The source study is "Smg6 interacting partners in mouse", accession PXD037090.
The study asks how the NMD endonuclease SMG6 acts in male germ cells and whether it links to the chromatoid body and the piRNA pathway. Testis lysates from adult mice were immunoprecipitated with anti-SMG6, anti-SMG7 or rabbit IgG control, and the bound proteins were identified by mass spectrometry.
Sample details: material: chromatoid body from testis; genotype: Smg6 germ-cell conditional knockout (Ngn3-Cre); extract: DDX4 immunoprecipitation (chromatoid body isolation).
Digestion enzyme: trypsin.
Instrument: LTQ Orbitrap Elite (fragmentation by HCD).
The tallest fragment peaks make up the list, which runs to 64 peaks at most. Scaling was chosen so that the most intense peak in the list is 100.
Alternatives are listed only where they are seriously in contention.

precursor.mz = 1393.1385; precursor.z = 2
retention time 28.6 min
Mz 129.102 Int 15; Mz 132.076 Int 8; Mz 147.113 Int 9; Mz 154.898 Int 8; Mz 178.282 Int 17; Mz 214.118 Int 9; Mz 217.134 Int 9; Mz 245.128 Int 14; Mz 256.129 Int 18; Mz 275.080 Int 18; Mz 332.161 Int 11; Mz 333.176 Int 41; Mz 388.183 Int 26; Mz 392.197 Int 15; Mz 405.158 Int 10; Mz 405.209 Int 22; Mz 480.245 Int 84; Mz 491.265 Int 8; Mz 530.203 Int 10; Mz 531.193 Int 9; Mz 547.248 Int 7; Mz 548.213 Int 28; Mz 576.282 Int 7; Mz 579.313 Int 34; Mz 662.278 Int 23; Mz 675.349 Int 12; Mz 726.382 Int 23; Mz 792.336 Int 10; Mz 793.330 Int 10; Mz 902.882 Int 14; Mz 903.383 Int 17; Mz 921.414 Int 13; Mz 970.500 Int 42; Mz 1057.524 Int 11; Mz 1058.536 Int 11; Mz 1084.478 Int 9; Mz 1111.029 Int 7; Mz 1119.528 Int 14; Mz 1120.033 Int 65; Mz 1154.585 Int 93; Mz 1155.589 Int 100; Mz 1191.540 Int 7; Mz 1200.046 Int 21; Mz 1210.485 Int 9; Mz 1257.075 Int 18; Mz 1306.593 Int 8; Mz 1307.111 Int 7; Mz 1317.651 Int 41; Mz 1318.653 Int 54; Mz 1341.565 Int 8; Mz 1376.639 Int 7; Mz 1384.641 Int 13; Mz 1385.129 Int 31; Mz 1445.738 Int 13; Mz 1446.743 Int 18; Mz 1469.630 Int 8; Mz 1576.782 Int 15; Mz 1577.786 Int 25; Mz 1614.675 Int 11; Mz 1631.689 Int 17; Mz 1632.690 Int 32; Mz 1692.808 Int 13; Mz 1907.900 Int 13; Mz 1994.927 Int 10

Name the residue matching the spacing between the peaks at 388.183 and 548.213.
The gap amounts to 160.030; the matching residue is cysteine (C) with carbamidomethylation at residue mass 160.031.

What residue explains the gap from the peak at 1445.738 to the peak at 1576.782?
The distance between the peaks is 131.044, which fits the residue mass of methionine (M), 131.040.

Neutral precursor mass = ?
Result 2784.262 Da; calc: (m/z − 1.00728) × 2.

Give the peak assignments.
129.102 = y1-H2O | 147.113 = y1 | 214.118 = internal-VN | 217.134 = internal-PF-CO | 245.128 = internal-PF | 256.129 = b3-H2O | 275.080 = internal-NC[Carbamidomethyl] | 332.161 = internal-PFS | 333.176 = y3 | 388.183 = b4 | 392.197 = internal-PFF | 405.158 = internal-C[Carbamidomethyl]PF | 480.245 = y4 | 491.265 = internal-PFFV | 530.203 = b5-H2O | 547.248 = internal-PFSSQ | 548.213 = b5 | 576.282 = internal-PSPFF | 579.313 = y5 | 662.278 = internal-PFSSQD | 675.349 = internal-PSPFFV | 726.382 = y6 | 792.336 = b7 | 970.500 = y8 | 1057.524 = y9 | 1058.536 = y9 13C | 1119.528 = y19 2+ | 1154.585 = y10 | 1155.589 = y10 13C | 1317.651 = y11 | 1318.653 = y11 13C | 1445.738 = y12 | 1446.743 = y12 13C | 1576.782 = y13 | 1577.786 = y13 13C | 1631.689 = b14 | 1632.690 = b14 13C

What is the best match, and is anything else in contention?
1. SSVNC[Carbamidomethyl]PFSSQDMKYPSPFFVFGEK, very strong

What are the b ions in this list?
b4, b5, b7 and b14.